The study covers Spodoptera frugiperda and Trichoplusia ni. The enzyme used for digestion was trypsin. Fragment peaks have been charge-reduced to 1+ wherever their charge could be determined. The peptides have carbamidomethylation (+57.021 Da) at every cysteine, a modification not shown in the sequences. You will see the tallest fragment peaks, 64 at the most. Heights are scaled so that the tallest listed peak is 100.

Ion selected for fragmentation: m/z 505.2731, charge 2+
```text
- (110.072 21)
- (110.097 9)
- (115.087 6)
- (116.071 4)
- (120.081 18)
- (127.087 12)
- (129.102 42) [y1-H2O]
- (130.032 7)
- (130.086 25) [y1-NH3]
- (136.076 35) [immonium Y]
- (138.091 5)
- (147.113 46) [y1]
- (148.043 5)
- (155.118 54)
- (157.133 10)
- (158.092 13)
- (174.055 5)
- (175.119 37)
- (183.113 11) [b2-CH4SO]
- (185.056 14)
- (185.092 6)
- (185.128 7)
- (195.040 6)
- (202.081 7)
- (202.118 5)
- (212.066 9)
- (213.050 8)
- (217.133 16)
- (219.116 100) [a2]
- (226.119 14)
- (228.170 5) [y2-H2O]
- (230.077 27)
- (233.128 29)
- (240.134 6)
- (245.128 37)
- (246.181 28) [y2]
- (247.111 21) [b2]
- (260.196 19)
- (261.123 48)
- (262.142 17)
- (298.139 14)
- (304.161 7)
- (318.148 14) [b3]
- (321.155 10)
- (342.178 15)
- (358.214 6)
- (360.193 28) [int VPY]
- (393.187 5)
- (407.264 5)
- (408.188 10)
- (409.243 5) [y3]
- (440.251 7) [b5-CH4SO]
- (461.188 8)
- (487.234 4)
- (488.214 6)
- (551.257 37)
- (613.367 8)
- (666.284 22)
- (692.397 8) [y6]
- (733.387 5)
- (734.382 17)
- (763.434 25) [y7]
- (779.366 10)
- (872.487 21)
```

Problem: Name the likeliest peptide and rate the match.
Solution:
- M(ox)VASVPYVK (0.99)

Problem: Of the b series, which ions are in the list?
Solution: b2 and b3.

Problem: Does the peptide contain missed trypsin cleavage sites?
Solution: No missed sites.

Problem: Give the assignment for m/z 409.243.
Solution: m/z 409.243 is assigned as y3, that is, the last 3 residues (YVK), charge 1+.